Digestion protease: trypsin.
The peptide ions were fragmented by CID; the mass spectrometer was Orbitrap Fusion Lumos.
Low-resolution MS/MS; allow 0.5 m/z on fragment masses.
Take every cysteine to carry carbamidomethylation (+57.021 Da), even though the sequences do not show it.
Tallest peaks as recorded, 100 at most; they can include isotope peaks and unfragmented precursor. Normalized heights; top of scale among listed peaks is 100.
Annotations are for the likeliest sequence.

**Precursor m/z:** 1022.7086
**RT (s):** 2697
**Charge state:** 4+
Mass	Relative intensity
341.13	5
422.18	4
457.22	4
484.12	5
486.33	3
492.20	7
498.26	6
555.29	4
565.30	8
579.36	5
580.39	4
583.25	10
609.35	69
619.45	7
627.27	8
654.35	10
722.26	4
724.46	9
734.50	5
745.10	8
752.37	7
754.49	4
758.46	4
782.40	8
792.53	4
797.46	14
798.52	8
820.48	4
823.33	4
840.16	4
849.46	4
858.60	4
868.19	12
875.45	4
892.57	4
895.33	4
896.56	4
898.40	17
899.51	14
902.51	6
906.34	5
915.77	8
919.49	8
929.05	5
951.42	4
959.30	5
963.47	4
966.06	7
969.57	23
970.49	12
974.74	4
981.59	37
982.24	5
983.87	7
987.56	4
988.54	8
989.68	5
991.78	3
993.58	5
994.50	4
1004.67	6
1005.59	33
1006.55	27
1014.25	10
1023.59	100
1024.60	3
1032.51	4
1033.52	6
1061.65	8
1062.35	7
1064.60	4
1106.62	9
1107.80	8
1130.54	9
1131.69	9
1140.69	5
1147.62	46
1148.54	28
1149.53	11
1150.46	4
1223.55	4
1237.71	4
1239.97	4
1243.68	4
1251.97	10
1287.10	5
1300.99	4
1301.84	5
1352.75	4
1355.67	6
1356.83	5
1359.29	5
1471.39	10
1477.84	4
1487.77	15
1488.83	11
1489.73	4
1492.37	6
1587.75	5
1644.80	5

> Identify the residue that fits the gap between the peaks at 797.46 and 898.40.
The interval measures 100.94 and matches threonine (T), residue mass 101.05.

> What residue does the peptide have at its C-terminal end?
The residue is arginine (R).

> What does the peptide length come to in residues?
It has 36 residues.

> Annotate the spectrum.
498.26 is y(4), 627.27 is y(5) +E, 797.46 is y(7) +GL, 898.40 is y(8) +T, 969.57 is y(9) +A, 1106.62 is y(10) +H, 1237.71 is y(11) +M, 619.45 is y(11)++, 1061.65 is y(18)++, 1251.97 is y(21)++ +GWH, 868.19 is y(22)+++ +V, 1471.39 is y(25)++ +PQD, 981.59 is y(25)+++, 484.12 is b(5), 583.25 is b(6) +V, 654.35 is b(7) +A, 782.40 is b(8) +Q, 919.49 is b(9) +H, 1032.51 is b(10) +L, 1147.62 is b(11) +D, 1487.77 is b(14) +PQD, 915.77 is b(17)++ +VGW, 983.87 is b(18)++ +H, 609.35 is y(5)-H2O, 565.30 is b(6)-H2O, 902.51 is b(9)-NH3, 1355.67 is b(13)-NH3, 555.29 is a(6), 798.52 is y(7) isotope, 970.49 is y(9) isotope, 1107.80 is y(10) isotope, 1148.54 is b(11) isotope, 1356.83 is b(13)-NH3 isotope, 1488.83 is b(14) isotope

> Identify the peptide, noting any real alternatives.
SSDGHVAQHLDPQDVGWHSGNWYYNMHATGLEHEGR (confidence 0.99)

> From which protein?
N-acetylmuramoyl-L-alanine amidase (H641_05813, U1GHW3), residues 113 to 148; number of other genes with the same peptide: 1.

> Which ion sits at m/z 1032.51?
m/z 1032.51 represents b(10), namely the first 10 residues (SSDGHVAQHL), charge 1+.